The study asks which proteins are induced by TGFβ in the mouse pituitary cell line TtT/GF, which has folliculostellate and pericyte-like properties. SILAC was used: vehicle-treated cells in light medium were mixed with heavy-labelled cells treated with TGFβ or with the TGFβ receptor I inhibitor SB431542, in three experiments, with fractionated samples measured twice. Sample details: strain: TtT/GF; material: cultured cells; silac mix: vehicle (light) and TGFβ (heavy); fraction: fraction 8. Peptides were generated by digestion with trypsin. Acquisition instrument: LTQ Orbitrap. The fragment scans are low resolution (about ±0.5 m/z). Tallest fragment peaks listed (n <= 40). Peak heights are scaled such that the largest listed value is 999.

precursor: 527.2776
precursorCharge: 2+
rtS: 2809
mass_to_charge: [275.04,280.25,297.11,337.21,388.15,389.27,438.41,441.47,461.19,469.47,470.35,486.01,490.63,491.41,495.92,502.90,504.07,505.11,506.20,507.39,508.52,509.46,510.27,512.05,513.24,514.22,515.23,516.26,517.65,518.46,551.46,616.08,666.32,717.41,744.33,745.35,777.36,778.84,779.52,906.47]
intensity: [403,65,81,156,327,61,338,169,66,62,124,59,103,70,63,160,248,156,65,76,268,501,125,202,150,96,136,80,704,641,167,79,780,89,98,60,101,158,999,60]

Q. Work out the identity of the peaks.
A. 280.25 y2 +VR(+6.02), 337.21 y3 +G, 438.41 y4 +T, 551.46 y5 +I, 666.32 y6 +D, 779.52 y7 +I, 470.35 y8(2+) +C(+57.02), 275.04 b2 +NC(+57.02), 388.15 b3 +I, 616.08 b5 +DI, 717.41 b6 +T, 461.19 y8-H2O(2+), 486.01 b4-NH3, 389.27 b3 iso1

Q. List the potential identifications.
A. NC(+57.02)IDITGVR(+6.02)
Match confidence: 0.99

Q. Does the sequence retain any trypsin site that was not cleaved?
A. Missed cleavages: none.